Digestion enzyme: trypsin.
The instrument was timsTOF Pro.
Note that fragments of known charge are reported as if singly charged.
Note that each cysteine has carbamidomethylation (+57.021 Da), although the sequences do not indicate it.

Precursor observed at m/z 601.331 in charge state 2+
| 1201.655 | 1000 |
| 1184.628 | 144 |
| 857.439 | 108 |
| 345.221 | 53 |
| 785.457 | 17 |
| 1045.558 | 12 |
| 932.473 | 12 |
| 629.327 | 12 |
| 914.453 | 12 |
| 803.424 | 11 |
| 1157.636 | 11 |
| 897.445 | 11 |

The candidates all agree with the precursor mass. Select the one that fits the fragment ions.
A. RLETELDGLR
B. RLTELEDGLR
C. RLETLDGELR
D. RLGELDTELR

A, that is, RLETELDGLR.

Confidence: firm, 99%
What each peak is: y3 +GLR = 345.22; y7 = 803.42; y8 +E = 932.47; y9 +L = 1045.56; b5 = 629.33; b7 +LD = 857.44; b8 +G = 914.45; b8-NH3 = 897.45; parent = 1201.66